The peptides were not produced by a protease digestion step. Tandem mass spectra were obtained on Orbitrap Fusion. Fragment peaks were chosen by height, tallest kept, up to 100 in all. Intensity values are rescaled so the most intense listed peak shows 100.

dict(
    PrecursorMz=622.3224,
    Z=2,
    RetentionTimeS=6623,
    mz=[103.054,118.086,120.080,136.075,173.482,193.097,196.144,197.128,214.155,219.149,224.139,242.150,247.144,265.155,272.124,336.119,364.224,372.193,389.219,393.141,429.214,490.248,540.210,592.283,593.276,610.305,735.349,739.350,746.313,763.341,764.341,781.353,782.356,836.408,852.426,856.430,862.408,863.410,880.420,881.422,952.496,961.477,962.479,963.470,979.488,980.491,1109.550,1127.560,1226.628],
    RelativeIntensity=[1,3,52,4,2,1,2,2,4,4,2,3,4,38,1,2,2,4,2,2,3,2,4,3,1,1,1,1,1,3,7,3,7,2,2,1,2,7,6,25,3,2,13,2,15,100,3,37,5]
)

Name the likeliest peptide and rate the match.
QLFGYGDVVFV [99%]

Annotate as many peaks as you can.
118.086 y1, 120.080 imm F, 136.075 imm Y, 214.155 a2, 224.139 b2-H2O, 242.150 b2, 247.144 y2-H2O, 265.155 y2, 272.124 int GDV, 336.119 int YGD, 364.224 y3, 372.193 b3-NH3, 389.219 b3, 393.141 int GYGD, 429.214 b4-NH3, 592.283 b5-NH3, 763.341 b7-H2O, 781.353 b7, 852.426 a8, 862.408 b8-H2O, 880.420 b8, 961.477 b9-H2O, 979.488 b9